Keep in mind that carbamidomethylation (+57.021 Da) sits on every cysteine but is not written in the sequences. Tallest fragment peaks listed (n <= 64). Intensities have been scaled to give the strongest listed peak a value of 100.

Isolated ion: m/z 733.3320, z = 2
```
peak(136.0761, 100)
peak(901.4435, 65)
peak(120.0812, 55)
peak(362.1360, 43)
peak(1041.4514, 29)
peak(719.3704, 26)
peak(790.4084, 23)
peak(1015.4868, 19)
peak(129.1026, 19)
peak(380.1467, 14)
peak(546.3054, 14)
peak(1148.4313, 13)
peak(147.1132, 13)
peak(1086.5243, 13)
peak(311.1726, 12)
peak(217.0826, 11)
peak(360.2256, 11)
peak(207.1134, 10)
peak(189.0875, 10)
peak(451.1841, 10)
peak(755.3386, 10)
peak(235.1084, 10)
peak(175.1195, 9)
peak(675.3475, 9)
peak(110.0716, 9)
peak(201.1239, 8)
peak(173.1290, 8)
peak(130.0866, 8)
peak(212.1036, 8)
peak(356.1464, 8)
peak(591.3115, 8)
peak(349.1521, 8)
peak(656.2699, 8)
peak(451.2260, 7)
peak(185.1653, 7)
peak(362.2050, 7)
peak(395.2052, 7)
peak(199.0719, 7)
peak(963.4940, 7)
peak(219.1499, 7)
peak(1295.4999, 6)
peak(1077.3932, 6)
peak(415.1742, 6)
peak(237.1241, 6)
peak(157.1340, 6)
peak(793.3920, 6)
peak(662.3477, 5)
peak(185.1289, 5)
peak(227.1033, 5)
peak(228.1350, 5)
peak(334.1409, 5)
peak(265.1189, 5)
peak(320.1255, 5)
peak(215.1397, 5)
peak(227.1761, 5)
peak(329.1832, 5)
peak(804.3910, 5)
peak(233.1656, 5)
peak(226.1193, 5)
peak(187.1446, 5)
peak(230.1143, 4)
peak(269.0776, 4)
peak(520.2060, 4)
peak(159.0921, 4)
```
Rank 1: DTYANPEEWNVK (0.99)
PTMs: none
Chemical formula: C65H92N16O23
Calculated mass: 1464.6521 Da
Matched intensity: 58%
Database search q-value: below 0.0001
Measured neutral mass: 1464.649 Da
Order not fixed by the main ion series: D1-T2, N10-V11
Assigned peaks:
```
peak(136.0761, 100) [immonium Y]
peak(901.4435, 65) [y7]
peak(120.0812, 55) [?]
peak(362.1360, 43) [b3-H2O]
peak(1041.4514, 29) [?]
peak(719.3704, 26) [?]
peak(790.4084, 23) [?]
peak(1015.4868, 19) [y8]
peak(129.1026, 19) [y1-H2O]
peak(380.1467, 14) [b3]
peak(546.3054, 14) [y4]
peak(1148.4313, 13) [?]
peak(147.1132, 13) [y1]
peak(1086.5243, 13) [y9]
peak(311.1726, 12) [?]
peak(217.0826, 11) [b2]
peak(360.2256, 11) [y3]
peak(207.1134, 10) [internal-YA-CO]
peak(189.0875, 10) [a2]
peak(451.1841, 10) [b4]
peak(755.3386, 10) [internal-PEEWNV]
peak(235.1084, 10) [internal-YA]
peak(175.1195, 9) [?]
peak(675.3475, 9) [y5]
peak(110.0716, 9) [?]
peak(201.1239, 8) [?]
peak(173.1290, 8) [?]
peak(130.0866, 8) [y1-NH3]
peak(212.1036, 8) [internal-NP]
peak(356.1464, 8) [internal-PEE]
peak(591.3115, 8) [?]
peak(349.1521, 8) [internal-YAN]
peak(656.2699, 8) [internal-PEEWN]
peak(451.2260, 7) [y7²⁺]
peak(185.1653, 7) [?]
peak(362.2050, 7) [?]
peak(395.2052, 7) [?]
peak(199.0719, 7) [b2-H2O]
peak(963.4940, 7) [?]
peak(219.1499, 7) [?]
peak(1295.4999, 6) [?]
peak(1077.3932, 6) [?]
peak(415.1742, 6) [?]
peak(237.1241, 6) [internal-TY-CO]
peak(157.1340, 6) [?]
peak(793.3920, 6) [?]
peak(662.3477, 5) [?]
peak(185.1289, 5) [?]
peak(227.1033, 5) [internal-PE]
peak(228.1350, 5) [?]
peak(334.1409, 5) [?]
peak(265.1189, 5) [internal-TY]
peak(320.1255, 5) [?]
peak(215.1397, 5) [?]
peak(227.1761, 5) [?]
peak(329.1832, 5) [?]
peak(804.3910, 5) [y6]
peak(233.1656, 5) [?]
peak(226.1193, 5) [?]
peak(187.1446, 5) [?]
peak(230.1143, 4) [?]
peak(269.0776, 4) [?]
peak(520.2060, 4) [?]
peak(159.0921, 4) [immonium W]
```

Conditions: Conditions of this sample: organism: mouse cecal microbiota; treatment: 100% U-13C glucose labelling; medium: deoxygenated M9 medium with 0.3 g/L sodium thioglycolate; setting: anaerobic incubation. Enzyme: trypsin. Setup: Orbitrap Fusion Lumos, HCD.